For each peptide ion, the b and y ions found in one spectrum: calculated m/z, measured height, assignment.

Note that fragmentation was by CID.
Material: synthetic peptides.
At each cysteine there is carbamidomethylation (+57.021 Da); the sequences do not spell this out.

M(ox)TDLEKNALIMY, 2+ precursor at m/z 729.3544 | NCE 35
249.09 3 b2
313.12 52 y2
364.12 2 b3
426.21 9 y3
460.21 4 b8++
477.20 4 b4
491.26 1 y8++
516.76 20 b9++
539.29 3 y4
547.80 9 y9++
573.30 92 b10++
605.31 1 y10++
606.24 10 b5
610.33 14 y5
638.82 63 b11++
655.84 2 y11++
734.34 1 b6
848.38 2 b7
852.46 4 y7
919.42 7 b8
981.51 5 y8
1032.50 41 b9
1094.59 2 y9
1145.59 100 b10
1209.62 1 y10
1276.63 3 b11

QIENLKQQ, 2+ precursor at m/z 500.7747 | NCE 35
147.08 5 y1
242.15 10 b2
275.14 11 y2
363.71 2 b6++
371.19 13 b3
380.20 5 y6++
403.23 100 y3
427.74 3 b7++
436.75 2 y7++
485.24 4 b4
516.31 15 y4
598.32 8 b5
630.36 22 y5
726.41 4 b6
759.40 29 y6
854.47 6 b7
872.48 2 y7

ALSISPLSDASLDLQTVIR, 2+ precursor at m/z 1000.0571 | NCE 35
288.20 3 y2
385.24 2 b4
387.27 5 y3
472.28 7 b5
488.32 16 y4
569.33 2 b6
616.38 16 y5
682.41 4 b7
729.46 20 y6
764.42 40 y14++
769.45 2 b8
807.94 29 y15++
844.49 48 y7
864.48 15 y16++
884.47 7 b9
908.00 13 y17++
955.51 7 b10
957.57 22 y8
964.54 1 y18++
1042.54 3 b11
1044.60 36 y9
1115.64 22 y10
1155.63 6 b12
1230.67 26 y11
1270.65 7 b13
1317.70 35 y12
1383.74 3 b14
1430.78 5 y13
1511.80 8 b15
1527.84 100 y14
1612.84 2 b16
1614.87 36 y15
1711.91 3 b17
1825.00 4 b18

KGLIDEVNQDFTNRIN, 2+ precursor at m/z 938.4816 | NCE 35
299.21 3 b3
402.25 4 y3
412.29 12 b4
499.27 7 b9++
516.29 6 y4
527.32 35 b5
610.80 1 y10++
617.34 13 y5
656.36 10 b6
675.33 2 y11++
737.86 5 b13++
755.43 24 b7
764.40 67 y6
789.38 2 y13++
815.91 67 b14++
845.92 2 y14++
869.47 10 b8
872.45 100 b15++
874.43 9 y15++
879.43 22 y7
997.53 11 b9
1007.49 16 y8
1112.56 66 b10
1121.53 49 y9
1220.60 28 y10
1259.63 10 b11
1349.64 42 y11
1360.67 6 b12
1464.67 27 y12
1474.72 4 b13
1577.76 7 y13
1690.84 1 y14
1747.86 5 y15

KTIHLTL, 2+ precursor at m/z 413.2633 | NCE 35
132.10 5 y1
230.15 2 b2
233.15 42 y2
297.19 6 b5++
343.23 6 b3
346.23 9 y3
347.72 100 b6++
349.22 2 y6++
480.29 25 b4
483.29 16 y4
593.38 43 b5
596.38 6 y5
694.42 12 b6
697.42 20 y6

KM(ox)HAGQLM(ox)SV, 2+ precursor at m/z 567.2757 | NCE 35
205.12 5 y2
276.14 5 b2
352.15 11 y3
391.70 8 b7++
413.20 11 b3
465.24 100 y4
484.23 19 b4
503.23 22 y9++
508.74 46 b9++
541.26 8 b5
650.32 14 y6
669.31 16 b6
721.35 14 y7
782.40 22 b7
858.41 14 y8
929.43 5 b8
1005.45 5 y9